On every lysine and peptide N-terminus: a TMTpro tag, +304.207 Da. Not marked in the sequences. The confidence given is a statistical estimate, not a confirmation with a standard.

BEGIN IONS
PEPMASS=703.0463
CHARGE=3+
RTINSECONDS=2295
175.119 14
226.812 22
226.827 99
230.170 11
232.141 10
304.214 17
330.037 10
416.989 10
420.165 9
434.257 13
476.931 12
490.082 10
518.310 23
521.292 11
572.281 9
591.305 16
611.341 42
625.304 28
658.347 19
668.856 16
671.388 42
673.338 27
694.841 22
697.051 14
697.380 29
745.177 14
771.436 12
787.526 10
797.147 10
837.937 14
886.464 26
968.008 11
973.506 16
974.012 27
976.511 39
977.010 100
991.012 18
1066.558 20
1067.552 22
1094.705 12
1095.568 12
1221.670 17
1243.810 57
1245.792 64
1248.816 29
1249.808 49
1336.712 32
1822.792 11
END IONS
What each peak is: 611.341 [y8²⁺] | 1336.712 [y9] | 697.380 [p-NH3³⁺] | 886.464 [b5] | 518.310 [y6²⁺] | 658.347 [b3] | 304.214 [y2²⁺] | 1221.670 [y8] | 668.856 [y9²⁺] | 697.051 [p-H2O³⁺] | 175.119 [y1] | 434.257 [b1] | 771.436 [b4] | 521.292 [b2] | 572.281 [b8²⁺]
Leading candidate: ESHLN(deam)GEAEVEKR - 0.99
Modifications: deamidation on N5 | Formula: C77[13C]14H149N21[15N]4O31 | Monoisotopic mass: 2106.1202 Da | Share of listed intensity explained: 25% | Bonds covered: 9 of 12 | Observed mass: 2106.117 Da | Residues whose order the peaks leave open: G6-E7, E9-E11

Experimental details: Digestion was done with trypsin. Source instrument: Orbitrap Fusion Lumos.